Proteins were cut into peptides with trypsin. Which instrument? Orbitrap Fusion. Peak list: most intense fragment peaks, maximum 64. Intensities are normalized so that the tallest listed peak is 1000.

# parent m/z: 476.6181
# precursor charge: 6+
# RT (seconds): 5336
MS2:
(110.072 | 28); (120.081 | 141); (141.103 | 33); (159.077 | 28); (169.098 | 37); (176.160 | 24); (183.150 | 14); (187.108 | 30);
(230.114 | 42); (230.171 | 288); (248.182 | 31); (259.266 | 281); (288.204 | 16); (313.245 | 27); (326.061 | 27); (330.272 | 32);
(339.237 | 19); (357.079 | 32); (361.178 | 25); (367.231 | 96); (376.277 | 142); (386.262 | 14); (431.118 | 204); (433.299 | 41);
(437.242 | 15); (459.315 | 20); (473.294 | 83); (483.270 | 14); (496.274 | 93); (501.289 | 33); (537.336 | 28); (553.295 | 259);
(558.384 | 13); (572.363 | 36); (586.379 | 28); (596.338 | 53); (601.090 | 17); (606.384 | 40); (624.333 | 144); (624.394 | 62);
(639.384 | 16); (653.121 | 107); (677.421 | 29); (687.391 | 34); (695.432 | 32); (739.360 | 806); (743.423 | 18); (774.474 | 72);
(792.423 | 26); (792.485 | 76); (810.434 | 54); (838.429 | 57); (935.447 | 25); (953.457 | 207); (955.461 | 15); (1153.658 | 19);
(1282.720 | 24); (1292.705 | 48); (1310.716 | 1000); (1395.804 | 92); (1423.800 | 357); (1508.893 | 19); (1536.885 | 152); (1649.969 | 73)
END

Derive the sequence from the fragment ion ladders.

The precursor ion at m/z 476.6181 carries charge 6+, so its neutral mass is 2853.665 Da.

For the y series, read from the C-terminus and start from water plus a proton (19.018):
y1 376.277: +357.259 = K(+229.16)
y3 624.394: +248.117 = a gap that fits F + T (order open)
y4 695.432: +71.038 = A
y5 792.485: +97.053 = P
End of the y ladder to MH+: 2062.19 = a gap of unknown composition

Reading the b ions from the N-terminus, with a proton (1.007) as the start:
b1 367.231: +366.224 = H with the terminal +229.16
b2 496.274: +129.043 = E
b3 553.295: +57.021 = G
b4 624.333: +71.038 = A
b5 739.360: +115.027 = D
b6 838.429: +99.069 = V
b7 953.457: +115.028 = D
b8 1310.716: +357.259 = K(+229.16)
b9 1423.800: +113.084 = L/I
b10 1536.885: +113.085 = L/I
b11 1649.969: +113.084 = L/I

From b 1649.969, y 792.485 and the neutral mass: 413.23 = a gap of unknown composition

These steps get as far as (+229.16)-HEGADVDK(+229.16)LLL[gap 413.23]PA[gap 248.117]K(+229.16), leaving the gaps open. Each L may be isoleucine.

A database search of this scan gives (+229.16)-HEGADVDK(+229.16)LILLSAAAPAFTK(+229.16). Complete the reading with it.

413.23 Da is LSAAA, whose residues add up to 413.227.
248.117 Da is FT, whose residues add up to 248.116.
Whole peptide: calculated 2853.657 Da, measured 2853.665.

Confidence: 0.99
Labelled peaks:
376.277 → y1
624.394 → y3
695.432 → y4
792.485 → y5
367.231 → b1
496.274 → b2
553.295 → b3
624.333 → b4
739.360 → b5
838.429 → b6
953.457 → b7
1310.716 → b8
1423.800 → b9
1536.885 → b10
1649.969 → b11
459.315 → y2-H2O
606.384 → y3-H2O
677.421 → y4-H2O
774.474 → y5-H2O
361.178 → b5-H2O^2
935.447 → b7-H2O
1292.705 → b8-H2O
339.237 → a1
596.338 → a4
810.434 → a6
1282.720 → a8
1395.804 → a9
1508.893 → a10
141.103 → internal AP-CO
159.077 → internal SA
169.098 → internal AP
230.114 → internal SAA
473.294 → internal DK(+229.16)
572.363 → internal VDK(+229.16)
586.379 → internal DK(+229.16)L
687.391 → internal DVDK(+229.16)
110.072 → Imm-H
120.081 → Imm-F
230.171 → whole tag